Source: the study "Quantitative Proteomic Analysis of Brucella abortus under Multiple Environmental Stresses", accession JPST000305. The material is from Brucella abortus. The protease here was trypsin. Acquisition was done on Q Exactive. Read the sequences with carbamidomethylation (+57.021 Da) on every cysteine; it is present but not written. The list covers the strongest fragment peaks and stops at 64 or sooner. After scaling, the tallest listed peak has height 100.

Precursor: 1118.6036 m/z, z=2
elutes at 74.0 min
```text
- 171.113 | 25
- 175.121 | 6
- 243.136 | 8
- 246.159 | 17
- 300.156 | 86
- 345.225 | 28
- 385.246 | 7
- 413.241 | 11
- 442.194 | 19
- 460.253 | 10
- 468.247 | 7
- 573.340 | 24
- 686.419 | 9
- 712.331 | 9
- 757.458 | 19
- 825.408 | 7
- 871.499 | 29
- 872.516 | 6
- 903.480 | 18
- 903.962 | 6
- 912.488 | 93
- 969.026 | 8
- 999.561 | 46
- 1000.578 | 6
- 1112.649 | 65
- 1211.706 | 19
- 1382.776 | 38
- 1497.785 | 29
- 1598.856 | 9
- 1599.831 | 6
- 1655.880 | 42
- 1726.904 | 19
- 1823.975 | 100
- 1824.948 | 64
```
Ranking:
  LGELPAGTDGNVIQNAILDVAR (very strong, 99%)
Mods: none
Molecular formula: C96H162N28O33
Calculated monoisotopic mass: 2235.1859 Da
Precursor mass error: +3.0 ppm
Cleavages seen: 19 of 21
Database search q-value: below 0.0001
Protein match: Lysine--tRNA ligase (lysS, Q578R8)
Protein's organism: Brucella abortus
Residues the ladder does not order: L1-G2, G10-N11
Assignments:
```text
- 171.113 | 25 b(2)
- 175.121 | 6 y(1)
- 243.136 | 8 int. EL
- 246.159 | 17 y(2)
- 300.156 | 86 b(3)
- 345.225 | 28 y(3)
- 385.246 | 7 a(4)
- 413.241 | 11 b(4)
- 442.194 | 19 int. PAGTD
- 460.253 | 10 y(4)
- 468.247 | 7 unassigned
- 573.340 | 24 y(5)
- 686.419 | 9 y(6)
- 712.331 | 9 unassigned
- 757.458 | 19 y(7)
- 825.408 | 7 unassigned
- 871.499 | 29 y(8)
- 872.516 | 6 unassigned
- 903.480 | 18 y(18)-H2O(2+)
- 903.962 | 6 y(18)-NH3(2+)
- 912.488 | 93 y(18)(2+)
- 969.026 | 8 y(19)(2+)
- 999.561 | 46 y(9)
- 1000.578 | 6 unassigned
- 1112.649 | 65 y(10)
- 1211.706 | 19 y(11)
- 1382.776 | 38 y(13)
- 1497.785 | 29 y(14)
- 1598.856 | 9 y(15)
- 1599.831 | 6 unassigned
- 1655.880 | 42 y(16)
- 1726.904 | 19 y(17)
- 1823.975 | 100 y(18)
- 1824.948 | 64 unassigned
```